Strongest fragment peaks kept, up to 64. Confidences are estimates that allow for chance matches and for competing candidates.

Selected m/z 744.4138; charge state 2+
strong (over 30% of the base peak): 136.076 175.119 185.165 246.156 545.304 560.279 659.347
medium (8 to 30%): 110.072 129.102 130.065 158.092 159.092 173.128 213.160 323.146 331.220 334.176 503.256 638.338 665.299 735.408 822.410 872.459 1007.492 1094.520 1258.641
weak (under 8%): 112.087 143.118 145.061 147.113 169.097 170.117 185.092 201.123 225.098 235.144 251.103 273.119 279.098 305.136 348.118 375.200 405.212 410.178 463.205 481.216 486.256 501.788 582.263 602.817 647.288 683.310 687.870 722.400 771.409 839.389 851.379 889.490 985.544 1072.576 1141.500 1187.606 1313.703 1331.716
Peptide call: LVADSITSQLERR (secure, 99%)
Modified residues: none | Elemental formula: C62H110N20O22 | Theoretical neutral mass: 1486.8104 Da | Precursor error: +1.8 ppm | Backbone bonds with an ion: 8 of 12 | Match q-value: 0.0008 | Neutral mass: 1486.813 Da
What each peak is: 112.09 [immonium R-NH3]; 158.09 [y1-NH3]; 175.12 [y1]; 185.17 [a2]; 213.16 [b2]; 331.22 [y2]; 486.26 [b5]; 501.79 [y8^2]; 545.30 [y9^2]; 602.82 [y10^2]; 638.34 [y11^2]; 687.87 [y12^2]; 735.41 [parent-H2O^2]; 771.41 [y6-NH3]; 872.46 [y7-NH3]; 889.49 [y7]; 985.54 [y8-NH3]; 1072.58 [y9-NH3]; 1187.61 [y10-NH3]; 1258.64 [y11-NH3]; 1313.70 [b12]

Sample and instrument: The proteins underwent trypsin digestion. The peptide ions were fragmented by HCD; the mass spectrometer was Q Exactive HF.